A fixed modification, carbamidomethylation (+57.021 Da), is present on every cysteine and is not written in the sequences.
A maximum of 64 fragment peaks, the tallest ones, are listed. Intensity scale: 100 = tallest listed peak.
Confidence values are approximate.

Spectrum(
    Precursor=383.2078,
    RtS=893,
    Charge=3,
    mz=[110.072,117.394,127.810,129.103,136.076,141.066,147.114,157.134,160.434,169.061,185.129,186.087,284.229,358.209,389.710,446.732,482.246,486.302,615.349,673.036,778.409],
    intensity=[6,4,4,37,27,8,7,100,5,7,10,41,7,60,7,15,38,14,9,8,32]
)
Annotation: 157.134: a(2) | 358.209: y(3) | 186.087: internal-AN | 482.246: y(8)(2+) | 129.103: y(1)-18 | 778.409: y(6) | 136.076: imm(Y) | 446.732: y(7)(2+) | 486.302: y(4) | 185.129: b(2) | 615.349: y(5) | 389.710: y(6)(2+) | 147.114: y(1)
Peptide call: AIANYEKPNK
Chance of being right: 0.99
Precursor mass error: -1.5 ppm | Share of listed intensity explained: 89% | Bond coverage: 7 of 9 | Protein: Zinc finger protein 416 (ZNF416, Q9BWM5) | Protein positions: 191-200 | Observed mass: 1146.602 Da

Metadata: The specimen is from Homo sapiens. MS/MS fragmentation: HCD.